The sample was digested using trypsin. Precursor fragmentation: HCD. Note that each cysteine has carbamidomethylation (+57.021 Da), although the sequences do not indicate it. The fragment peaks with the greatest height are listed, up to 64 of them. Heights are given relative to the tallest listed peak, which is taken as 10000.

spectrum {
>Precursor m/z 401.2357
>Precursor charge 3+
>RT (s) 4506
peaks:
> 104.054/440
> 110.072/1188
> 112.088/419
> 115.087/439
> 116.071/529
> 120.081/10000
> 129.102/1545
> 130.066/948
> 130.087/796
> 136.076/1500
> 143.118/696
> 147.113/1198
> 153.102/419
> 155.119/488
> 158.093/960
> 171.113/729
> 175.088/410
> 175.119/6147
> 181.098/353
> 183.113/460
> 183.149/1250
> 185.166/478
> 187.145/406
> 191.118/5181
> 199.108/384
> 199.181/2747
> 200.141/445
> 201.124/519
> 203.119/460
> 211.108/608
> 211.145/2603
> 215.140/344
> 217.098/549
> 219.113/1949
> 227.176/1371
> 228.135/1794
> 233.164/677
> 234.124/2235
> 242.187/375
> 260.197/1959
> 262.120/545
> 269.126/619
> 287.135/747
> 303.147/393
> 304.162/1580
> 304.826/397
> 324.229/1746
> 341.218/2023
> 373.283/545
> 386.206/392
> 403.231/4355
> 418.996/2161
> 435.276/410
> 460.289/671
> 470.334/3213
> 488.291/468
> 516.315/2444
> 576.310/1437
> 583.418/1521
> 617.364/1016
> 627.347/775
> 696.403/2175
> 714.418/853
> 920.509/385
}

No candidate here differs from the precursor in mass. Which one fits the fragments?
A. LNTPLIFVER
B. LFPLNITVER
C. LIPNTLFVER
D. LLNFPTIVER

Final answer: D, LLNFPTIVER. How many b and y ions match? 4 for A, 4 for B, 5 for C and 9 for D.

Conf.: high, 99%
Marked peaks: 112.088 [Imm-R-NH3]; 120.081 [Imm-F]; 158.093 [y1-NH3+]; 171.113 [int(PT-CO)]; 175.119 [y1+]; 181.098 [int(PT-H2O)]; 187.145 [int(TI-CO)]; 199.108 [int(PT)]; 199.181 [a2+]; 200.141 [int(LN-CO)]; 215.140 [int(TI)]; 227.176 [b2+]; 228.135 [int(LN)]; 234.124 [int(NF-CO)]; 262.120 [int(NF)]; 287.135 [y2-NH3+]; 304.162 [y2+]; 341.218 [b3+]; 386.206 [y3-NH3+]; 403.231 [y3+]; 488.291 [b4+]; 516.315 [y4+]; 617.364 [y5+]; 696.403 [y6-H2O+]; 714.418 [y6+]